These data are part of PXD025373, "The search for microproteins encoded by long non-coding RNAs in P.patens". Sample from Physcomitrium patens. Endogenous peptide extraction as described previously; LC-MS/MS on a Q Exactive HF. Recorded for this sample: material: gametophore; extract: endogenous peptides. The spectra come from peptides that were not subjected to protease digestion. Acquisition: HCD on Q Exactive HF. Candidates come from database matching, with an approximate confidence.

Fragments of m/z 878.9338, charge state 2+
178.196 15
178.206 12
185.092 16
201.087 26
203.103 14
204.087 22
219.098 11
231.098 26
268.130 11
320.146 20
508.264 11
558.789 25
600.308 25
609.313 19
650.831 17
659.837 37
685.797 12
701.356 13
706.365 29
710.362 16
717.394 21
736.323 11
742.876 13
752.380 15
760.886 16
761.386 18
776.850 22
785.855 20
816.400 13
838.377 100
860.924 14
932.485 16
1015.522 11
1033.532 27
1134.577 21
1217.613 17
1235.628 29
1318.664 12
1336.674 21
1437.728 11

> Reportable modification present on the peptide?
No reportable modification.

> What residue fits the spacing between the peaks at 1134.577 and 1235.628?
The interval measures 101.051 and matches threonine (T), residue mass 101.048.

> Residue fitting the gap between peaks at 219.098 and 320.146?
The gap comes to 101.048. The residue that fits is threonine (T), residue mass 101.048.

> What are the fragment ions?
{"int. TT-H2O": 185.092, "y2-H2O": 201.087, "int. TT": 203.103, "y2": 219.098, "int. TE": 231.098, "y3": 320.146, "b9-H2O++": 508.264, "b10-H2O++": 558.789, "b11-H2O++": 609.313, "b12-H2O++": 659.837, "b13-H2O++": 710.362, "b6": 717.394, "b14-H2O++": 760.886, "b14-H2O++ isotope": 761.386, "b8": 932.485, "b9-H2O": 1015.522, "b9": 1033.532, "b10": 1134.577, "b11-H2O": 1217.613, "b11": 1235.628, "b12-H2O": 1318.664, "b12": 1336.674, "b13": 1437.728}

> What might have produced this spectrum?
1. KFVQDVNTTTTTTTEA (confidence 0.99)